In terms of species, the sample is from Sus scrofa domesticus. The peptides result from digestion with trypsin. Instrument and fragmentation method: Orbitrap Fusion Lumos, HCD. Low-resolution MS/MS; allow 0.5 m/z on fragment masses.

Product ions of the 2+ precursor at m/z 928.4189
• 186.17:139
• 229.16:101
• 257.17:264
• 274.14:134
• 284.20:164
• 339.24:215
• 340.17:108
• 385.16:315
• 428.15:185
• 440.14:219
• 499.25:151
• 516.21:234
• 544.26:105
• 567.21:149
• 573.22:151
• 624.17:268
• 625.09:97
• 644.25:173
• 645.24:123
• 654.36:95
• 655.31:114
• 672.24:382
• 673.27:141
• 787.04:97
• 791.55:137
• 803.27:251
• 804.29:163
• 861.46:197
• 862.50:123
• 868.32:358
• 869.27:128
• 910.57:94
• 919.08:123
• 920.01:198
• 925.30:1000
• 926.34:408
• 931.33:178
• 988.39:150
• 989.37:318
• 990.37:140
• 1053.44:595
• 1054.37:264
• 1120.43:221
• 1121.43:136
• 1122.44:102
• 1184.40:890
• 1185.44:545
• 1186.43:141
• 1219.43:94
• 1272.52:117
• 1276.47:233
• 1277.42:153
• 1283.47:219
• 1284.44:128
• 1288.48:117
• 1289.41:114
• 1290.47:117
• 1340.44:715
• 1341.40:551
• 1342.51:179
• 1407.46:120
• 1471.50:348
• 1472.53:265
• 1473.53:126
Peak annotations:
339.24 y3 +GPR(+10.01)
567.21 y5 +PM
624.17 y6 +G
868.32 y8 +PM(+15.99)
925.30 y9 +G
1053.44 y10 +Q
1184.40 y11 +M
1283.47 y12 +V
1340.44 y13 +G
1471.50 y14 +M
186.17 b3 +AGG
257.17 b4 +A
385.16 b5 +Q
516.21 b6 +M
573.22 b7 +G
672.24 b8 +V
803.27 b9 +M
931.33 b10 +Q
988.39 b11 +G
499.25 b6-NH3
654.36 b8-H2O
655.31 b8-NH3
1272.52 b14-NH3
229.16 a4
644.25 a8
625.09 y6 iso1
673.27 b8 iso1
804.29 b9 iso1
869.27 y8 iso1
926.34 y9 iso1
1054.37 y10 iso1
1185.44 y11 iso1
1284.44 y12 iso1
1341.40 y13 iso1
1472.53 y14 iso1
Candidate peptides:
  AGGAQMGVMQGPM(+15.99)GPMGPR(+10.01) (prob. 55%)
  AGGAQMGVMQGP(+15.99)MGPMGPR(+10.01) (prob. 45%)
The peaks do not settle the modification site.